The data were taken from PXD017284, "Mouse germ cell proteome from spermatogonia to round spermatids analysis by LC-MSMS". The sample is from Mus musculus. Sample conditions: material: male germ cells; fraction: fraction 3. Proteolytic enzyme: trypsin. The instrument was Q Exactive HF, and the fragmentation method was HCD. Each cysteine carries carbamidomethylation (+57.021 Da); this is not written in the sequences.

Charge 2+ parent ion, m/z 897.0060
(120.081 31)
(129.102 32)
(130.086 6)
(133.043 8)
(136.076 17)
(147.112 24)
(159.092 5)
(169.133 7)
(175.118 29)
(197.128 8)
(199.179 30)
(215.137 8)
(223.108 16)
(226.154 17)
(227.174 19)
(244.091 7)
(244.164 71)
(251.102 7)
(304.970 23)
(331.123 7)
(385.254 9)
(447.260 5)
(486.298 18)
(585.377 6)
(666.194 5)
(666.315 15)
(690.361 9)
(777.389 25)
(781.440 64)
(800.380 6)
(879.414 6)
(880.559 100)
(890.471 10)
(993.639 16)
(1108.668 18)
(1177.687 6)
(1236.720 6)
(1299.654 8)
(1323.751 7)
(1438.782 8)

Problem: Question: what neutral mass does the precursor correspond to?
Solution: The neutral mass is 1791.997 Da, from (m/z − 1.00728) × 2.

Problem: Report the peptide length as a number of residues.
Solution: Number of residues: 16.

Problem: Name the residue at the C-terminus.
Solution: Arginine (R).

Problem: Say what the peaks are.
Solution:
y(1) +R	175.118
y(3) +PL	385.254
y(4) +T	486.298
y(5) +V	585.377
y(8) +PVV	880.559
y(9) +I	993.639
y(10) +D	1108.668
y(11) +Q	1236.720
y(12) +S	1323.751
y(13) +D	1438.782
b(2) +LL	227.174
b(7)	800.380
a(2)	199.179
int. QDS	331.123

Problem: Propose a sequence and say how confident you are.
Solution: LLQDSQDIPVVVTPLR
Posterior probability: 99%

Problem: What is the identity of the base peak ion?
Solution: The ion at m/z 880.559 is y(8), corresponding to the last 8 residues (PVVVTPLR), charge 1+.

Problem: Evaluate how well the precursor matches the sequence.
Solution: Since the calculated m/z is 897.0120, the error works out to -6.7 ppm.